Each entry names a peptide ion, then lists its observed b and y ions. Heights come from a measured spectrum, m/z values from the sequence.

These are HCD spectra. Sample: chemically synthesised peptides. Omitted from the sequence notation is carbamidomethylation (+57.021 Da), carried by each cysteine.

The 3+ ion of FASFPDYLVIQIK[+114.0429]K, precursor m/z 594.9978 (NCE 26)
147.113	9	y1
219.113	44	b2
306.145	10	b3
315.700	3	y4²⁺
372.242	22	y5²⁺
389.251	18	y2
421.777	8	y6²⁺
453.213	3	b4
478.319	3	y7²⁺
502.335	32	y3
559.850	2	y8²⁺
630.393	45	y4
665.293	7	b6
665.890	100	y10²⁺
739.424	16	y11²⁺
743.477	66	y5
782.940	36	y12²⁺
818.459	11	y13²⁺
828.356	17	b7
842.546	31	y6
941.440	13	b8
955.630	6	y7
1040.509	7	b9
1118.693	2	y8
1233.720	1	y9
1330.773	5	y10

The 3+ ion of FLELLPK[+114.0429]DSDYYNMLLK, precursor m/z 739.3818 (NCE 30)
147.113	3	y1
260.197	4	y2
261.160	19	b2
373.281	2	y3
390.202	12	b3
503.286	7	b4
616.370	2	b5
618.364	3	y5
752.361	3	y11²⁺
781.428	4	y6
800.887	100	y12²⁺
857.429	16	y13²⁺
913.971	1	y14²⁺
944.491	4	y7
978.493	2	y15²⁺
978.974	2	b15²⁺
1059.518	3	y8
1146.550	3	y9
1261.577	5	y10
1600.768	5	y12

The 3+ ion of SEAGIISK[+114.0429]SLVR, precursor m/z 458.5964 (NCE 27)
175.119	16	y1
217.082	75	b2
274.187	16	y2
288.119	9	b3
345.140	12	b4
358.724	12	y5²⁺
387.271	12	y3
402.240	34	y6²⁺
458.225	24	b5
458.782	54	y7²⁺
474.303	59	y4
515.324	8	y8²⁺
543.835	13	y9²⁺
571.309	2	b6
579.354	42	y10²⁺
716.441	24	y5
803.473	100	y6
916.557	45	y7

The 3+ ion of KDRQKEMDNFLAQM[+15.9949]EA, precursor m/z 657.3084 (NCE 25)
219.098	11	y2
366.133	26	y3
458.737	2	b7²⁺
494.192	5	y4
516.251	6	b8²⁺
565.229	5	y5
573.272	6	b9²⁺
646.806	21	b10²⁺
703.348	55	b11²⁺
738.867	66	b12²⁺
802.896	100	b13²⁺
876.414	50	b14²⁺
940.935	5	b15²⁺

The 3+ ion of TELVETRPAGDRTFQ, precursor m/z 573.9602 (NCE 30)
147.076	23	y1
231.098	37	b2
344.182	10	b3
524.270	1	y9²⁺
551.294	3	y4
574.794	23	y10²⁺
639.315	36	y11²⁺
688.849	53	y12²⁺
745.392	100	y13²⁺
787.402	2	b14²⁺
809.913	8	y14²⁺
891.432	5	y8

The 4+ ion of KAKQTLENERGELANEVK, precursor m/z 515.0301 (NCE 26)
147.113	25	y1
246.181	33	y2
335.716	8	b6²⁺
489.267	8	y4
508.280	8	y9²⁺
560.304	8	y5
561.632	17	b15³⁺
604.646	25	b16³⁺
629.823	50	y11²⁺
637.669	8	b17³⁺
643.673	58	y17³⁺
694.344	100	y12²⁺
750.886	17	y13²⁺
784.923	17	b14²⁺
841.945	17	b15²⁺
906.466	8	b16²⁺

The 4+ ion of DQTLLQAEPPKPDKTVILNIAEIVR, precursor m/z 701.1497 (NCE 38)
175.119	33	y1
244.093	100	b2
274.187	7	y2
345.140	34	b3
387.271	26	y3
458.225	5	b4
516.314	30	y4
571.309	3	b5
587.351	95	y5
635.051	2	y17³⁺
663.374	14	b18³⁺
684.932	2	y12²⁺
699.367	1	b6
700.435	38	y6
717.367	1	b13²⁺
744.430	1	y20³⁺
770.404	1	b7
790.972	6	y14²⁺
814.478	81	y7
855.020	5	y15²⁺
881.473	2	b16²⁺
903.546	7	y16²⁺
927.562	62	y8
952.072	71	y17²⁺
1016.594	2	y18²⁺
1040.646	38	y9
1052.112	4	y19²⁺
1108.120	6	b20²⁺
1116.141	2	y20²⁺
1139.715	14	y10
1172.684	1	y21²⁺
1240.762	12	y11
1368.857	9	y12
1483.884	2	y13
1580.937	21	y14
1709.032	2	y15
1806.085	2	y16

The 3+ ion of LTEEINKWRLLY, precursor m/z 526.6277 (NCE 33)
182.081	100	y1
215.139	16	b2
295.165	4	y2
439.766	3	y6²⁺
473.224	4	b4
496.787	6	y7²⁺
553.329	8	y8²⁺
564.350	11	y4
585.817	10	b9²⁺
586.308	4	b5
617.851	14	y9²⁺
642.359	8	b10²⁺
682.372	28	y10²⁺
732.896	50	y11²⁺
750.430	29	y5
878.525	12	y6
992.568	22	y7
1105.652	5	y8
1234.694	4	y9

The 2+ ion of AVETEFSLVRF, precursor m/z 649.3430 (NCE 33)
166.086	3	y1
171.113	100	b2
300.155	23	b3
322.187	37	y2
384.724	2	y6²⁺
401.203	10	b4
421.256	27	y3
530.246	4	b5
534.340	25	y4
621.372	73	y5
768.440	91	y6
897.483	42	y7
998.531	69	y8
1127.573	67	y9

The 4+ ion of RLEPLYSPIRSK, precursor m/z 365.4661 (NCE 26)
200.121	2	b3²⁺
234.145	1	y2
248.648	1	b4²⁺
270.192	43	b2
300.695	72	y5²⁺
344.211	32	y6²⁺
354.210	18	y9³⁺
390.246	7	y3
399.235	100	b3
425.743	33	y7²⁺
482.285	7	y8²⁺
496.288	55	b4
503.330	13	y4
530.811	9	y9²⁺
600.383	84	y5
609.372	14	b5
687.415	36	y6
850.478	17	y7
963.562	4	y8